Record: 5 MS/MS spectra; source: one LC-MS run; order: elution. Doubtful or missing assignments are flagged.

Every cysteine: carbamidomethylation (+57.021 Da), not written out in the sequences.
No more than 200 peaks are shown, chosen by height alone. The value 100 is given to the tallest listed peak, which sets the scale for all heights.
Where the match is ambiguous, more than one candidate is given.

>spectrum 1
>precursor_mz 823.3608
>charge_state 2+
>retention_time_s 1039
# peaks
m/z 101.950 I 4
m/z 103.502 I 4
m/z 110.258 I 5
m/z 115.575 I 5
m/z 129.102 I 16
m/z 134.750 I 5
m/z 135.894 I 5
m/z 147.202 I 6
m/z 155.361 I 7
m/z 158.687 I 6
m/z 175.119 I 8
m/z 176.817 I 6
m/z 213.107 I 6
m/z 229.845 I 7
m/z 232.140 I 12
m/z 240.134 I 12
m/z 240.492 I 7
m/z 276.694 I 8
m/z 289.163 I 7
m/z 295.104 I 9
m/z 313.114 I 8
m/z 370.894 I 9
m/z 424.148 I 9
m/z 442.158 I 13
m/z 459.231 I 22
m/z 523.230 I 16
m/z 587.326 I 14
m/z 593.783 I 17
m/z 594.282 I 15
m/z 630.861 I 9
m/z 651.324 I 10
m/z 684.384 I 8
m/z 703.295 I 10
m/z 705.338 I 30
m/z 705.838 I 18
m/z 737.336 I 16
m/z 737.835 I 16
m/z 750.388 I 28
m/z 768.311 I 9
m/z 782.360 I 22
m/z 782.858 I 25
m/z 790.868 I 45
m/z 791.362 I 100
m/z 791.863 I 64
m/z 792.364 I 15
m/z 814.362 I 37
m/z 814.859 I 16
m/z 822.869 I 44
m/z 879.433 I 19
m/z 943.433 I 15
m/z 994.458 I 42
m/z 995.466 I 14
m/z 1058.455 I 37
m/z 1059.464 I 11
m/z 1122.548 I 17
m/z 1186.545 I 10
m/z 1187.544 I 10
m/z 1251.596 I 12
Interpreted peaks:
- y1 +R, 175.119
- y2 +G, 232.140
- y5 +GSM(+15.99), 523.230
- y6 +K, 651.324
- y8 +EY, 943.433
- y9 +D, 1058.455
- y10 +K, 1186.545
- y10^2, 593.783
- y13^2 +GTE, 737.336
- b7, 703.295
- y5-64, 459.231
- y6-64, 587.326
- y7-64, 750.388
- y8-64, 879.433
- y9-64, 994.458
- y10-64, 1122.548
- y11-64, 1251.596
- y13-64^2, 705.338
- b4-18, 313.114
- b5-18, 442.158
- precursor-64^2, 791.362
- precursor-18^2, 814.362
- y10^2 M+1, 594.282
- y13-64^2 M+1, 705.838
- y13^2 M+1, 737.835
- precursor-64^2 M+1, 791.863
- precursor-64^2 M+2, 792.364
- precursor-18^2 M+1, 814.859
- y9-64 M+1, 995.466
- y9 M+1, 1059.464
- y10 M+1, 1187.544
Sequence: GN(+0.98)GTEKDEYKGSM(+15.99)GR
Assignment confidence: 90%

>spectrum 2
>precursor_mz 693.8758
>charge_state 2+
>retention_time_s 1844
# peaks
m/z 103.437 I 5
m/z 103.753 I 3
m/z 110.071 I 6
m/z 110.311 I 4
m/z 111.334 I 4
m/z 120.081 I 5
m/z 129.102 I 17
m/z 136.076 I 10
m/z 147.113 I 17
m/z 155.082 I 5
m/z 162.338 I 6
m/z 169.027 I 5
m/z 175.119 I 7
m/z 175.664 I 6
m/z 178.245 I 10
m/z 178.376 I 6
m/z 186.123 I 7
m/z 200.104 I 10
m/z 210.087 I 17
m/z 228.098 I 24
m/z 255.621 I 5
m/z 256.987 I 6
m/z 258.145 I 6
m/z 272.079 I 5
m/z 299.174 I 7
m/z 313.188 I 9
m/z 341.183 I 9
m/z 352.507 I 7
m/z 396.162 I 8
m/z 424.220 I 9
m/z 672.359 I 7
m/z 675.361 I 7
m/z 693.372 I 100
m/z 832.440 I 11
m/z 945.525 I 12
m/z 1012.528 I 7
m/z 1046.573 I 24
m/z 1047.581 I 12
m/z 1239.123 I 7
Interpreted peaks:
- y1 +K, 147.113
- y7, 832.440
- y8 +L, 945.525
- y9 +T, 1046.573
- b2 +(+26.02)-NS, 228.098
- b3 +L, 341.183
- b9, 1012.528
- y1-18, 129.102
- y2-18, 258.145
- b2-18, 210.087
- b4-18, 424.220
- a2, 200.104
- a3, 313.188
- y9 M+1, 1047.581
Sequence: (+26.02)-NSLTLAKEEVEK
Assignment confidence: 70%
Other candidates: none of these 30%

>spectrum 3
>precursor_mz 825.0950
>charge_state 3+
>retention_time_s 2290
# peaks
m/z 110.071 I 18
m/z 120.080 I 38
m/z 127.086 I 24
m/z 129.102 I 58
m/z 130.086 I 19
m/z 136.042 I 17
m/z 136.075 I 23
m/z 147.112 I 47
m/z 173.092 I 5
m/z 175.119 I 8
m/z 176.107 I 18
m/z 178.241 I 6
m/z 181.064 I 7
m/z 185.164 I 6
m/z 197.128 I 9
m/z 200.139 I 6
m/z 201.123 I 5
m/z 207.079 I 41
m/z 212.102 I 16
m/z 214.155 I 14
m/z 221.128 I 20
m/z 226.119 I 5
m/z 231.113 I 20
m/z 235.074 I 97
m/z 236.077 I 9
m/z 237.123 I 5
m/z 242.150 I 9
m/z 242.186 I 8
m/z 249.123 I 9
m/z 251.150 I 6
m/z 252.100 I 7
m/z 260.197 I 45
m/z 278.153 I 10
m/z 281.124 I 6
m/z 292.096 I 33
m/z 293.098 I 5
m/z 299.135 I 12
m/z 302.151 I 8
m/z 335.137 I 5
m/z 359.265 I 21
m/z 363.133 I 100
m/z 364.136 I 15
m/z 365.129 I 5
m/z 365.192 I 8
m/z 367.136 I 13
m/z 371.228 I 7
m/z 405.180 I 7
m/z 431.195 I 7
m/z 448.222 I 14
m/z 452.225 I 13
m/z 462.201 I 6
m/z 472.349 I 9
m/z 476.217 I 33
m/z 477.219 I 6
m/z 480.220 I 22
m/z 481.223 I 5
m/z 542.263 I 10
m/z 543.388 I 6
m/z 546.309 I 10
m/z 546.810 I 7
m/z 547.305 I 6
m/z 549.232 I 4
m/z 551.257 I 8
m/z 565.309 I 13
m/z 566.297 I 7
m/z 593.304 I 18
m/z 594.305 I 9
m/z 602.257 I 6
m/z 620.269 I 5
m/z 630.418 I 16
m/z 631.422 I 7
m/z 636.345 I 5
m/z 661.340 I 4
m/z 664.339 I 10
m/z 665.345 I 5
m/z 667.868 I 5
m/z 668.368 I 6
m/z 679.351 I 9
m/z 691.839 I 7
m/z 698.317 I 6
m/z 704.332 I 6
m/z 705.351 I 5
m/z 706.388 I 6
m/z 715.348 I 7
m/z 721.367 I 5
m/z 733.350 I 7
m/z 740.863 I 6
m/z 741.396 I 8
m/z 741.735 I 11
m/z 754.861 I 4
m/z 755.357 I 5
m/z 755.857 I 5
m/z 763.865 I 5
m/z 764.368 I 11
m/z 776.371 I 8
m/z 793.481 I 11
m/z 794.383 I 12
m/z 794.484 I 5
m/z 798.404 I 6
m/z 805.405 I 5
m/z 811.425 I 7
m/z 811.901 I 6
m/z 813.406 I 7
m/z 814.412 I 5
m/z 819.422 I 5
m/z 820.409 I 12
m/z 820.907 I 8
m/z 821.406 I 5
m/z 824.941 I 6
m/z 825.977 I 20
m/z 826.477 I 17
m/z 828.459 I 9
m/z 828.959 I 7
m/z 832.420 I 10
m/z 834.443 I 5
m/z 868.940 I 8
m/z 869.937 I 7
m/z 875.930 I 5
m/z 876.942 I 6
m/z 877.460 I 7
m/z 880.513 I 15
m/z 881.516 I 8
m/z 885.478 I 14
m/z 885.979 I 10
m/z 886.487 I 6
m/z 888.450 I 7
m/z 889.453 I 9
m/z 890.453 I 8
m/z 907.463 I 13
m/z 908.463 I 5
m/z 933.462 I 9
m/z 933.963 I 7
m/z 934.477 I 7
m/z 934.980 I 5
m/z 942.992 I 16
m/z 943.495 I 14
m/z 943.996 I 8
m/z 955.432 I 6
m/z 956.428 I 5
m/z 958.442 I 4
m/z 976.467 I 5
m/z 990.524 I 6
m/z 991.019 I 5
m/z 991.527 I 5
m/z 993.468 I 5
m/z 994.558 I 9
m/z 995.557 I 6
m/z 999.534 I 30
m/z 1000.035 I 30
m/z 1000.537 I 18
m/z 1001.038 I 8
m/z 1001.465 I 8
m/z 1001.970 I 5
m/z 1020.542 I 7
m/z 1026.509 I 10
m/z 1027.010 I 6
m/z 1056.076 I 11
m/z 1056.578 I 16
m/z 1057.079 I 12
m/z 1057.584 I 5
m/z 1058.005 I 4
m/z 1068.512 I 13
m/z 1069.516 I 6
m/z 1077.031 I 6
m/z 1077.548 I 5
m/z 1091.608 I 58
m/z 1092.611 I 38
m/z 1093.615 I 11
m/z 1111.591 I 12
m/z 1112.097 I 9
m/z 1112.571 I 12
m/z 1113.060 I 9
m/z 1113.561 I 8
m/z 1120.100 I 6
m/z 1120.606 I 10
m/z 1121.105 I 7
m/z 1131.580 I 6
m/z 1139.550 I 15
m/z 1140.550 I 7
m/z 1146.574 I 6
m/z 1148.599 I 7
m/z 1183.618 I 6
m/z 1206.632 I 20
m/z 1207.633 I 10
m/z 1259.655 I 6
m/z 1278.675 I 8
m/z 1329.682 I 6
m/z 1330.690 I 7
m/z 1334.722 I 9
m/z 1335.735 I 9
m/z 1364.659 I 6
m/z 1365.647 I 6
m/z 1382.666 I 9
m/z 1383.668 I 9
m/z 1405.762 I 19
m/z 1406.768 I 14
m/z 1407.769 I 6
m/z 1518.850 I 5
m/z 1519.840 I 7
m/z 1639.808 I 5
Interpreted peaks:
- y1 +K, 147.112
- y2 +L, 260.197
- y3 +V, 359.265
- y4 +L, 472.349
- y5 +A, 543.388
- y6 +S, 630.418
- y7 +Y, 793.481
- y8 +S, 880.513
- y9 +N, 994.558
- y10 +P, 1091.608
- y10^2, 546.309
- y11 +D, 1206.632
- y12 +K, 1334.722
- y12^2, 667.868
- y13 +A, 1405.762
- y14 +L, 1518.850
- y15^2 +H, 828.459
- y16^2 +N, 885.478
- y17^2 +D, 942.992
- y18^2 +I, 999.534
- y19^2 +I, 1056.076
- y20^2 +Q, 1120.100
- b2 +AM(+31.99), 235.074
- b3 +Q, 363.133
- b4 +I, 476.217
- b6 +ID, 704.332
- b8 +NH, 955.432
- b9 +L, 1068.512
- b10 +A, 1139.550
- b12 +KD, 1382.666
- b12^2, 691.839
- b18^2, 1001.465
- b19^2 +L, 1058.005
- y1-18, 129.102
- y1-17, 130.086
- y2-18, 242.186
- y17-17^2, 934.477
- y18-18^2, 990.524
- y20-17^2, 1111.591
- b12-18, 1364.659
- a2, 207.079
- a3, 335.137
- a4, 448.222
- precursor-17^3, 819.422
- internal-AK, 200.139
- internal-PN, 212.102
- internal-QI-28, 214.155
- internal-QI, 242.150
- internal-HL, 251.150
- internal-PNS-18, 281.124
- internal-M(+31.99)Q, 292.096
- internal-PNS, 299.135
- internal-NHL, 365.192
- internal-DNH, 367.136
- internal-SALV, 371.228
- internal-M(+31.99)QI, 405.180
- internal-PNSY, 462.201
- internal-IDNH, 480.220
- internal-PNSYS, 549.232
- internal-PNSYSA, 620.269
- imm H, 110.071
- imm Y, 136.075
- b2 M+1, 236.077
- internal-M(+31.99)Q M+1, 293.098
- b3 M+1, 364.136
- b4 M+1, 477.219
- internal-IDNH M+1, 481.223
- y10^2 M+1, 546.810
- y6 M+1, 631.422
- y12^2 M+1, 668.368
- y7 M+1, 794.484
- y15^2 M+1, 828.959
- y8 M+1, 881.516
- y16^2 M+1, 885.979
- y16^2 M+2, 886.487
- y17-17^2 M+1, 934.980
- y17^2 M+1, 943.495
- y17^2 M+2, 943.996
- b8 M+1, 956.428
- y18-18^2 M+1, 991.019
- y18-18^2 M+2, 991.527
- y9 M+1, 995.557
- y18^2 M+1, 1000.035
- y18^2 M+2, 1000.537
- y18^2 M+3, 1001.038
- b18^2 M+1, 1001.970
- y19^2 M+1, 1056.578
- y19^2 M+2, 1057.079
- y19^2 M+3, 1057.584
- b9 M+1, 1069.516
- y10 M+1, 1092.611
- y10 M+2, 1093.615
- y20-17^2 M+1, 1112.097
- y20^2 M+1, 1120.606
- y20^2 M+2, 1121.105
- b10 M+1, 1140.550
- y11 M+1, 1207.633
- y12 M+1, 1335.735
- b12 M+1, 1383.668
- y13 M+1, 1406.768
- y13 M+2, 1407.769
Sequence: AM(+31.99)QIIDNHLAKDPNSYSALVLK
Assignment confidence: 85%
Other candidates: none of these 15%

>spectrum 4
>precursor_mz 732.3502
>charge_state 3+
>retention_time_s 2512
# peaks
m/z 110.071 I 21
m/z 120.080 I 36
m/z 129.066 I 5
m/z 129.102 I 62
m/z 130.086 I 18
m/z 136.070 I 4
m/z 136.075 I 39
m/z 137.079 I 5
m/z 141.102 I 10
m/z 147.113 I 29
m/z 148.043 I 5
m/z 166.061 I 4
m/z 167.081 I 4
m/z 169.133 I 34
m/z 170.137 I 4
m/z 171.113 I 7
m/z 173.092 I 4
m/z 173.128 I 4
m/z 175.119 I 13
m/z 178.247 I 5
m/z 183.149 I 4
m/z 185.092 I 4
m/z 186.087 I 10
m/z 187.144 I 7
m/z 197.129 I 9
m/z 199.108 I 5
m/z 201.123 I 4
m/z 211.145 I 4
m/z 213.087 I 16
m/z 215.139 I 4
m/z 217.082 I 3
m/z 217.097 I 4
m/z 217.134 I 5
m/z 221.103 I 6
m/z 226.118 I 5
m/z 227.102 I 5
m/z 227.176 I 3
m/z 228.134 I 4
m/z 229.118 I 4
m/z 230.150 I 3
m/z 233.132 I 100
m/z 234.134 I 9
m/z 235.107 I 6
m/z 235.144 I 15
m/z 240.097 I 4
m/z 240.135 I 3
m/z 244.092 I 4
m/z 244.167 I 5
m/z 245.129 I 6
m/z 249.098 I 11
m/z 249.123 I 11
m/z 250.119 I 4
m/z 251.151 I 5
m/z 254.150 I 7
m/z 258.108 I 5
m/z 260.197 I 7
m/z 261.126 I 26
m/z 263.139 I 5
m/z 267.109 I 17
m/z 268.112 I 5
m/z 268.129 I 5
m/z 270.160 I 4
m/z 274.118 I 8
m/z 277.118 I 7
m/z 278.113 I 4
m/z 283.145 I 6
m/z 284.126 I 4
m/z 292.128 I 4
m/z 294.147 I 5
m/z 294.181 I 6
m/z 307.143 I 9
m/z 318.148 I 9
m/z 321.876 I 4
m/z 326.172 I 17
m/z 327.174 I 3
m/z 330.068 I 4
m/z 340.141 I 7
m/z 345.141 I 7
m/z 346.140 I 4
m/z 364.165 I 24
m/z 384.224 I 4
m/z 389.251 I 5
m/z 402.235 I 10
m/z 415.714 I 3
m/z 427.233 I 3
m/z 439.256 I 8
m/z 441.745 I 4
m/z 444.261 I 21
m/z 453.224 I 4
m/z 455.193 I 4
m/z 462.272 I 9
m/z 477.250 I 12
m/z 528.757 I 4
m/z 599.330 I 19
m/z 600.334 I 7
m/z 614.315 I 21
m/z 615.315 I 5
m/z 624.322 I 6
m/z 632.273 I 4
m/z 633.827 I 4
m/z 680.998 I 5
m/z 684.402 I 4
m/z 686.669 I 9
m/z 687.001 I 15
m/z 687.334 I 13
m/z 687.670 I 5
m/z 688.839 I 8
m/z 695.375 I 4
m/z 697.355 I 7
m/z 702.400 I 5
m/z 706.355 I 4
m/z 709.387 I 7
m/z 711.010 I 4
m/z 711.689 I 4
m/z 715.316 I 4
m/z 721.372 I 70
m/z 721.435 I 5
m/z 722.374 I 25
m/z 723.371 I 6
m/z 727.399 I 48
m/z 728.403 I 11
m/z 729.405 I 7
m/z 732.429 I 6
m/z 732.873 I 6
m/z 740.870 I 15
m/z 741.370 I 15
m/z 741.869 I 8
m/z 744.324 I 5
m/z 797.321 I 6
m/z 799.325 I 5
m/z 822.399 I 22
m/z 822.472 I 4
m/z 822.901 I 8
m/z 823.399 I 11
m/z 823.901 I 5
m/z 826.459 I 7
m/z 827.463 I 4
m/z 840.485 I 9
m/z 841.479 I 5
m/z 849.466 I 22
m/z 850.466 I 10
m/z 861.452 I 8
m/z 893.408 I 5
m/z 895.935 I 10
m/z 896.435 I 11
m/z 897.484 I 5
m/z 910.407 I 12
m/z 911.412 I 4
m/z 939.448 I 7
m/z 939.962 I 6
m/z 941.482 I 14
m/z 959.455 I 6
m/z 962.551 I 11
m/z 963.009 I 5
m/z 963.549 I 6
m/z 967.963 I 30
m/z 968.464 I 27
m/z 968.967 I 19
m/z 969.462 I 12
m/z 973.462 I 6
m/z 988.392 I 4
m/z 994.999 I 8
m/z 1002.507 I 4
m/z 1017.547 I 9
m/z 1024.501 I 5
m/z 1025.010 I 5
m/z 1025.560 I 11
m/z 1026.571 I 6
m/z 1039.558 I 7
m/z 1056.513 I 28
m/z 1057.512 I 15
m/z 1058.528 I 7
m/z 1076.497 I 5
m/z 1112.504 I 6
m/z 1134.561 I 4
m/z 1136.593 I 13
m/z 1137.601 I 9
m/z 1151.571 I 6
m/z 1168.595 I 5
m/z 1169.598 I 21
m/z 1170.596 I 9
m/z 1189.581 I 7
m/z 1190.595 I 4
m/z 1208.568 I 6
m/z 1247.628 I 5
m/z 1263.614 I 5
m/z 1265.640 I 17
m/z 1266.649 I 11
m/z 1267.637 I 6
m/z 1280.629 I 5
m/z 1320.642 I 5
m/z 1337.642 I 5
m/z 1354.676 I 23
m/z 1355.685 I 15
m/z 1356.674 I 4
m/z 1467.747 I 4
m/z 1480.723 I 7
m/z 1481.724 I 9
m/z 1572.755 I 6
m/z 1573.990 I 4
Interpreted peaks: no assignments
Sequence: no peptide assigned

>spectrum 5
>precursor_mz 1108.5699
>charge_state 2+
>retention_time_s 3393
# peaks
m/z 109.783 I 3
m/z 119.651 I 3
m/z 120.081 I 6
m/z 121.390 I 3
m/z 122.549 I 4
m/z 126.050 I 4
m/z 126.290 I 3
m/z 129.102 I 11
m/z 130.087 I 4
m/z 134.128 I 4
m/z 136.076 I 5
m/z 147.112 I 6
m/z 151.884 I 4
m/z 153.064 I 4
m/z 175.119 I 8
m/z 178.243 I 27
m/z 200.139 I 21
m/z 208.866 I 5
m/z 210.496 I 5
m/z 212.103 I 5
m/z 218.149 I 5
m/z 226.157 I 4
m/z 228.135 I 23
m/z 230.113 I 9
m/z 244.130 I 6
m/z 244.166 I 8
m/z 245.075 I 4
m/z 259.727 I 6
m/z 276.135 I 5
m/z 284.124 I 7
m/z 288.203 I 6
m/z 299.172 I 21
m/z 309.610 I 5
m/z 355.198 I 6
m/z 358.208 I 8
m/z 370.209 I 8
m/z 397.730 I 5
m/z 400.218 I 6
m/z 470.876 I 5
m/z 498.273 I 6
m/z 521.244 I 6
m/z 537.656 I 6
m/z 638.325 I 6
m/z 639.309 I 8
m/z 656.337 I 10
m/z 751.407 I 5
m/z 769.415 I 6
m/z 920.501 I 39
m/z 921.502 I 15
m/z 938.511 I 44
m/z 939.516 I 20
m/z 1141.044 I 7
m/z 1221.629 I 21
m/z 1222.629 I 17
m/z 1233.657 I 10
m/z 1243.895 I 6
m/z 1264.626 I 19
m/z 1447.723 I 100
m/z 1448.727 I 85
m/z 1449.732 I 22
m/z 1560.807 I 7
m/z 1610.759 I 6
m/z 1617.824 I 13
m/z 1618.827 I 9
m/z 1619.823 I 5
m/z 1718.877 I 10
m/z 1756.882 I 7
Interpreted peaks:
- y1 +R, 175.119
- y2 +L, 288.203
- y7, 938.511
- y10 +PAD, 1221.629
- y12 +PE, 1447.723
- y13 +I, 1560.807
- y14 +G, 1617.824
- y15 +T, 1718.877
- b2 +NI, 228.135
- b3 +A, 299.172
- b4 +A, 370.209
- b7 +QTG, 656.337
- b8 +I, 769.415
- y7-18, 920.501
- b7-18, 638.325
- b7-17, 639.309
- b8-18, 751.407
- b15-17, 1610.759
- a2, 200.139
- internal-QT-18, 212.103
- internal-QT, 230.113
- internal-PAD, 284.124
- internal-QTGI, 400.218
- imm F, 120.081
- y7-18 M+1, 921.502
- y7 M+1, 939.516
- y10 M+1, 1222.629
- y12 M+1, 1448.727
- y12 M+2, 1449.732
- y14 M+1, 1618.827
- y14 M+2, 1619.823
Sequence: NIAAQTGIPEPADW(+15.99)FSTLLR
Assignment confidence: 70%
Other candidates: none of these 30%

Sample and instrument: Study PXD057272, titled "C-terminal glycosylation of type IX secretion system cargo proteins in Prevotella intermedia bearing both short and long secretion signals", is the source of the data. The biological source of the sample is Prevotella intermedia ATCC 25611 = DSM 20706. Experimental condition: strain: ATCC 25611; medium: brain-heart infusion and tryptic soy broth with hemin, vitamin K and cysteine; time: 24 h growth. Proteins were subjected to digestion with trypsin. Mass spectrometer: Orbitrap Fusion Lumos.